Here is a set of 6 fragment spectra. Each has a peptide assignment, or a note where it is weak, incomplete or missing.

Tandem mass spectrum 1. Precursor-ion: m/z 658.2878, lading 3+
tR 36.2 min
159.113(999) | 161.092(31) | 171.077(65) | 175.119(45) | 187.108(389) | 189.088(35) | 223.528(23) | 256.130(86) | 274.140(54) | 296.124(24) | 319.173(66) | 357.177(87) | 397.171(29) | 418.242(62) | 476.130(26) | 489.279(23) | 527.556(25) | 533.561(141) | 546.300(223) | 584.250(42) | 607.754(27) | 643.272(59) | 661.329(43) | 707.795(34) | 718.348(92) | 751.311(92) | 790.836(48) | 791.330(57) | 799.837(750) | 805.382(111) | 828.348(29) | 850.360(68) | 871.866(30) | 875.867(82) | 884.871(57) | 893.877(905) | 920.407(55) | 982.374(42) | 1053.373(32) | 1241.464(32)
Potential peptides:
1) SVSTPSEAGSQDSGDGAVGSR, carrying a sodium ion in place of a proton (+21.982 Da) at an undetermined site (0.90)
Peak annotations:
a2	159.113
y19++	893.877
y17++	799.837
b2	187.108
y6	546.300
y9	805.382
y16++	751.311
y8	718.348
b4-H2O	357.177
b3-H2O	256.130
y18++	850.360
y3	319.173
ST-H2O internal	171.077
y4	418.242
y14++	643.272
y17-NH3++	791.330
y19-H2O++	884.871
b3	274.140
y17-H2O++	790.836
y1	175.119
y7	661.329
ST internal	189.088
y15++	707.795
ST-CO internal	161.092
y13++	607.754
y5	489.279

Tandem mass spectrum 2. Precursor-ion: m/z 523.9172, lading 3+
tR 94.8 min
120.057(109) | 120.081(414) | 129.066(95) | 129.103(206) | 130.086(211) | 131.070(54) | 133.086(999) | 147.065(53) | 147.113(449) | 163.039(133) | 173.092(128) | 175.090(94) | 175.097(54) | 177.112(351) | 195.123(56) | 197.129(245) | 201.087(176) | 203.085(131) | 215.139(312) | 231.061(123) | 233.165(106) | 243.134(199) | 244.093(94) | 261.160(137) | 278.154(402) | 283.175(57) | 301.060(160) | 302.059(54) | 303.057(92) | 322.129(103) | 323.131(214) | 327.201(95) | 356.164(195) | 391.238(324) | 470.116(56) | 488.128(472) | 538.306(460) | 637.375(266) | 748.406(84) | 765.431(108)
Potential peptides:
1) EIMAEDDQVFLMK with an M+1 precursor (0.99)
Calculated monoisotopic mass: 1567.7262 Da; Explained intensity: 57%
Peak annotations:
y4	538.306
y1	147.113
immonium F	120.081
y2	278.154
y3	391.238
a2	215.139
y5	637.375
y1-NH3	130.086
y1-H2O	129.103
b2	243.134
b3-H2O	356.164
AE internal	201.087
FL internal	261.160
MA internal	203.085
AE-CO internal	173.092
DD internal	231.061
y6	765.431
FL-CO internal	233.165
MA-CO internal	175.090
DQ internal	244.093
y6-NH3	748.406

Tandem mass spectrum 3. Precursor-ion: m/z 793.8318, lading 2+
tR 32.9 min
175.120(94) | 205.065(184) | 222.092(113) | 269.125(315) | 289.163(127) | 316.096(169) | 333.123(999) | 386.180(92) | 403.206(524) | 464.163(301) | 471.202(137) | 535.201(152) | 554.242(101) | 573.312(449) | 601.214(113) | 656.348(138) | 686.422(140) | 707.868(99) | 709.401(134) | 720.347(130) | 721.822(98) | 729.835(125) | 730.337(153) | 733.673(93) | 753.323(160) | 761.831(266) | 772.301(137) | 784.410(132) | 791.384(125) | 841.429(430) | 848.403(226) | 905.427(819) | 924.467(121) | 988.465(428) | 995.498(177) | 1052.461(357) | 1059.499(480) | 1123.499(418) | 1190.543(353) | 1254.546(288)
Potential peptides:
1) M[Oxidation]GQMAMGGAM[Dioxidation]GINNR (0.55)
2) M[Oxidation]GQMAM[Dioxidation]GGAMGINNR (0.30)
3) something unlisted (0.15)
The doubt is over which residue is modified.
Peak annotations for the first candidate:
b3	333.123
y3	403.206
y5	573.312
y11	1123.499
y10	1052.461
b3-CH4SO	269.125
b4	464.163
y12	1254.546
p-CH4SO++	761.831
b2	205.065
b3-NH3	316.096
b5	535.201
b5-CH4SO	471.202
y2	289.163
y1	175.120
y3-NH3	386.180

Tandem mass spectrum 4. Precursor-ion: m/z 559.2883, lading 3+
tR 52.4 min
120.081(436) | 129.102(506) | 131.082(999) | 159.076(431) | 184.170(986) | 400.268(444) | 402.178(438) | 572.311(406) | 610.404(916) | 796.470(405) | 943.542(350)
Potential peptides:
1) SASNTAAEFGEPLPKR with an M+1 precursor (0.90)
Calculated monoisotopic mass: 1673.8373 Da; Explained intensity: 69%
Peak annotations:
a2	131.082
y5	610.404
y3	400.268
immonium F	120.081
b2	159.076
y10++	572.311
y7	796.470
y8	943.542

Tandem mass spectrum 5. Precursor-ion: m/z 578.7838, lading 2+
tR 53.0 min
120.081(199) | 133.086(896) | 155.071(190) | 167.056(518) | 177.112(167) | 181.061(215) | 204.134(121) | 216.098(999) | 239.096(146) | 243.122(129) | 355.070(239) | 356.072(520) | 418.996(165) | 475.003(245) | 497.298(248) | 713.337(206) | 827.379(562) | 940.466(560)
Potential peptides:
1) SQLNGFYGNR with an M+1 precursor (0.90)
Calculated monoisotopic mass: 1154.5469 Da; Explained intensity: 40%
Peak annotations:
b2	216.098
y7	827.379
y8	940.466
y6	713.337
immonium F	120.081

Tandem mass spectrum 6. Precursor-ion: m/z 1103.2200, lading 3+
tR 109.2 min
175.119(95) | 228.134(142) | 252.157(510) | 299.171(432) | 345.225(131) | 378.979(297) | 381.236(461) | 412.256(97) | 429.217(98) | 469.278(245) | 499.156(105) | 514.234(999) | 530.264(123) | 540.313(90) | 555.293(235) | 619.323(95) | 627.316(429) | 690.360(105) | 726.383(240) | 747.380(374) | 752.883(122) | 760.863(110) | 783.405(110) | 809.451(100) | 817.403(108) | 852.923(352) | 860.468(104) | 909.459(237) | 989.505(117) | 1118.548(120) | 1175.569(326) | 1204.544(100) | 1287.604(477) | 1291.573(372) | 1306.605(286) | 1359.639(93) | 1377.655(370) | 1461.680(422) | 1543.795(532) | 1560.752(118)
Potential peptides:
1) EAPADM[Oxidation]GAHQGVAVLGIALIAMGEEIGAEMALR (0.90)
Calculated monoisotopic mass: 3306.6411 Da; Explained intensity: 31%
Peak annotations:
y7	747.380
y13	1377.655
b18++	852.923
y11	1175.569
y12	1306.605
b19++	909.459
GVA internal	228.134
y10	1118.548
y9	989.505
b16++	760.863
b17++	817.403
y6	690.360
y8	860.468
y1	175.119
y5	619.323
y13-H2O	1359.639

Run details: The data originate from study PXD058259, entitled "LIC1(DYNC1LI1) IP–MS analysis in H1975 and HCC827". Source species: Homo sapiens. Enzymatic digestion was performed using trypsin. Ion dissociation was performed by HCD.